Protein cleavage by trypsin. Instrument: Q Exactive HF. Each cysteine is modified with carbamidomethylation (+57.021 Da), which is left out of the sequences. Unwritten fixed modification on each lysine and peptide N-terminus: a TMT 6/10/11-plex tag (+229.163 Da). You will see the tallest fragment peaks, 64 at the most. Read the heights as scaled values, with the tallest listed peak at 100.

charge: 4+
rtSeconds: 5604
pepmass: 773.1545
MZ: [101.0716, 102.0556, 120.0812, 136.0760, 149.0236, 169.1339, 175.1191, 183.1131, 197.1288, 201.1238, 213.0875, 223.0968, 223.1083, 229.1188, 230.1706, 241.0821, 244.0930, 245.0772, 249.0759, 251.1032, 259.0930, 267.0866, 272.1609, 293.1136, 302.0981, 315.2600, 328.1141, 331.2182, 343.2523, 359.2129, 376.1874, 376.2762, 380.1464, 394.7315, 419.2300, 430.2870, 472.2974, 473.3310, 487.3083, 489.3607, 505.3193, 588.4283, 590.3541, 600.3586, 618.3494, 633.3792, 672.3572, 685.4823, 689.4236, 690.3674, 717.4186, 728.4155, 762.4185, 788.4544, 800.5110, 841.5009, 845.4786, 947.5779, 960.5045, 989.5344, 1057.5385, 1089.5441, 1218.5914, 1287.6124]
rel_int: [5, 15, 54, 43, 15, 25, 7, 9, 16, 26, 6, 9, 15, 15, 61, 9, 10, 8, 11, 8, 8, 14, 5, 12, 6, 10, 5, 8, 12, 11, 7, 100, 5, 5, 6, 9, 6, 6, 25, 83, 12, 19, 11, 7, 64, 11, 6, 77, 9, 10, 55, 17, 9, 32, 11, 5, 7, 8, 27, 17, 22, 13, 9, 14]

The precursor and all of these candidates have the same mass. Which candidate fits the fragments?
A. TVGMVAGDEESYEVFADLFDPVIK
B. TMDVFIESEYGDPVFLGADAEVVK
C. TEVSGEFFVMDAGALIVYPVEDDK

Option A, TVGMVAGDEESYEVFADLFDPVIK.

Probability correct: 0.99
Ion assignments: 102.0556: imm(E) | 120.0812: imm(F) | 136.0760: imm(Y) | 169.1339: internal PV-CO | 197.1288: internal PV | 201.1238: internal EV-CO | 213.0875: internal DP | 223.1083: internal SY-CO | 229.1188: internal EV | 230.1706: intact tag | 241.0821: internal EE-H2O | 244.0930: internal AGD | 245.0772: internal DE | 251.1032: internal SY | 259.0930: internal EE | 293.1136: internal YE | 302.0981: internal GDE | 331.2182: b1 | 376.1874: internal EVF | 376.2762: y1 | 380.1464: internal ESY | 430.2870: b2 | 487.3083: b3 | 489.3607: y2 | 588.4283: y3 | 590.3541: a4 | 618.3494: b4 | 685.4823: y4 | 689.4236: a5 | 717.4186: b5 | 788.4544: b6 | 800.5110: y5 | 845.4786: b7 | 947.5779: y6 | 960.5045: b8 | 1089.5441: b9 | 1218.5914: b10 | 1287.6124: b11-H2O